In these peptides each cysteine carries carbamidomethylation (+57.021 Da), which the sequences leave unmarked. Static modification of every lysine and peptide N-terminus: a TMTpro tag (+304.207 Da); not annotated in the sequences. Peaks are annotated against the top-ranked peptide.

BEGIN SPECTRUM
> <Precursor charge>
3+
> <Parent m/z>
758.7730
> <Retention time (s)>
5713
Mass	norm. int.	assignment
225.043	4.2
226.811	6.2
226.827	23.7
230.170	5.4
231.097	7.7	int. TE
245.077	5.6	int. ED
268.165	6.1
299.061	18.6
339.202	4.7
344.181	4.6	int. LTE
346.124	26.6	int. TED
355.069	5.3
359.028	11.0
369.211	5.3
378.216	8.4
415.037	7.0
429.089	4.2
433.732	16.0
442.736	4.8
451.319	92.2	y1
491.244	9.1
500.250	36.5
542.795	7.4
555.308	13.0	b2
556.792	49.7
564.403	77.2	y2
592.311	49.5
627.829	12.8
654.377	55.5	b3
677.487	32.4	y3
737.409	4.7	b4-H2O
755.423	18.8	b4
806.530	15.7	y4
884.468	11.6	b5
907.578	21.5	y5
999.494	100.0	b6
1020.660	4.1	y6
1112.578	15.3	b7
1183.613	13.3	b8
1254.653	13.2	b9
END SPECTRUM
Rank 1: SYVTEDIAALTELIK - 99%
PTMs: only the fixed ones
Calculated mass: 2273.3016 Da
Error: -1.9 ppm
Bond coverage: 13 of 14
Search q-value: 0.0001
From protein: Uncharacterized protein (Bd2369, Q6MKL9)
Stretches of unproven order: S1-Y2

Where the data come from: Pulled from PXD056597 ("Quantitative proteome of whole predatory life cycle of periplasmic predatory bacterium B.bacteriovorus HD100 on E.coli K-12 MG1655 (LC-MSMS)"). The material is from Bdellovibrio bacteriovorus HD100. The sample: strain: HD100 and K-12 MG1655; material: cell pellet; genotype: wild type; medium: Ca/HEPES buffer. The peptides come from proteins digested with trypsin. Analysis was carried out on Orbitrap Fusion Lumos.